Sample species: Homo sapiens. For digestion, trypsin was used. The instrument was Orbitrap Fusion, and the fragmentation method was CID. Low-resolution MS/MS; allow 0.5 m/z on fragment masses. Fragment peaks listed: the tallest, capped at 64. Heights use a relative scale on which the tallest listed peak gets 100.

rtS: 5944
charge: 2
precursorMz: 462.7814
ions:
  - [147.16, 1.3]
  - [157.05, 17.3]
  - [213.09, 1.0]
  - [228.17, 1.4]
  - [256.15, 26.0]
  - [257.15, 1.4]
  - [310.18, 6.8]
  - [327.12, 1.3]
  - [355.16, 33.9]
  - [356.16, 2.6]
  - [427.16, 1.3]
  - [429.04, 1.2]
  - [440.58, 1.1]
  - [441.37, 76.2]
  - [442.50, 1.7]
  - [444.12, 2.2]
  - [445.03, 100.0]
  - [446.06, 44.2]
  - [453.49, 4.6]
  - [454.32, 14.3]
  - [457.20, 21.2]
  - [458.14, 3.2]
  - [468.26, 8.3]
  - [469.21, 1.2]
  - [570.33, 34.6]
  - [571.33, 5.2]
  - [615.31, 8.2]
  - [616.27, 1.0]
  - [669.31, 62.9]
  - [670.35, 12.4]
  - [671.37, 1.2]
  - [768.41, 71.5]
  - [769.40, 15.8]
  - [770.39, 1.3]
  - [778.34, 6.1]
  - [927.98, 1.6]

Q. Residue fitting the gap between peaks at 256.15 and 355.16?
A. Peak-to-peak difference 99.01; matches valine (V), residue mass 99.07.

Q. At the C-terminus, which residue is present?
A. Lysine, i.e. K.

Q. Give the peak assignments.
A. 157.05 b1 | 228.17 a2 | 256.15 b2 | 310.18 y2 | 355.16 b3 | 356.16 b3 isotope | 457.20 y3 | 458.14 y3 isotope | 468.26 b4 | 469.21 b4 isotope | 570.33 y4 | 571.33 y4 isotope | 615.31 b5 | 616.27 b5 isotope | 669.31 y5 | 670.35 y5 isotope | 768.41 y6 | 769.40 y6 isotope | 778.34 b6

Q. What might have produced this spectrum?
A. (carb)-IVVLFYK
Assignment confidence: highly likely

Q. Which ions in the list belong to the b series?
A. b1, b2, b3, b4, b5 and b6.

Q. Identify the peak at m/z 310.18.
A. The ion at m/z 310.18 is y2, corresponding to the last 2 residues (YK), charge 1+.

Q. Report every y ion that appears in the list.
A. y2, y3, y4, y5 and y6.